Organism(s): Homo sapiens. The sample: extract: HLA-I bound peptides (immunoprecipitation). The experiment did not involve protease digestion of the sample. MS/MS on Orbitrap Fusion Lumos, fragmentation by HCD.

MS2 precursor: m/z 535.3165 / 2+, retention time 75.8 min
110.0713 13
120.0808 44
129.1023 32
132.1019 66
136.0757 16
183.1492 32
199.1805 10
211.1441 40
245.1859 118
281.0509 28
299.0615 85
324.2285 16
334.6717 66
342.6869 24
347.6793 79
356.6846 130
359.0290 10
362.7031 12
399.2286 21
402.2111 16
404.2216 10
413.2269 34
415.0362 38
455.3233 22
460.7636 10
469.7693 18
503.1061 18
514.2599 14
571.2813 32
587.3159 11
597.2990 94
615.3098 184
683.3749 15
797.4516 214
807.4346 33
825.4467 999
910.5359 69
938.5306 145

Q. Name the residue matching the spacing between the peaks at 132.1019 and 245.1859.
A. The observed gap, 113.0840, agrees with the residue mass of leucine or isoleucine (L/I), 113.0841.

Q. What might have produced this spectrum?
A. ERDLTPLIL, 99%

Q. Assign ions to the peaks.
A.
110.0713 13 none
120.0808 44 none
129.1023 32 none
132.1019 66 y1
136.0757 16 none
183.1492 32 internal PL-CO
199.1805 10 none
211.1441 40 internal PL
245.1859 118 y2
281.0509 28 none
299.0615 85 none
324.2285 16 internal PLI
334.6717 66 none
342.6869 24 none
347.6793 79 b6-H2O++
356.6846 130 b6++
359.0290 10 none
362.7031 12 none
399.2286 21 none
402.2111 16 none
404.2216 10 b7-H2O++
413.2269 34 b7++
415.0362 38 none
455.3233 22 y4
460.7636 10 b8-H2O++
469.7693 18 b8++
503.1061 18 none
514.2599 14 b4
571.2813 32 none
587.3159 11 a5
597.2990 94 b5-H2O
615.3098 184 b5
683.3749 15 none
797.4516 214 a7
807.4346 33 b7-H2O
825.4467 999 b7
910.5359 69 a8
938.5306 145 b8

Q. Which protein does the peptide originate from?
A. E3 ubiquitin-protein ligase RNF213 (RNF213, Q63HN8), residues 4926 to 4934.

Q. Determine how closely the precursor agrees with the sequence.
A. m/z calculated: 535.3162. Resulting error: +0.5 ppm.

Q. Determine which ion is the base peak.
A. The identity of the m/z 825.4467 peak is b7: the first 7 residues (ERDLTPL), charge 1+.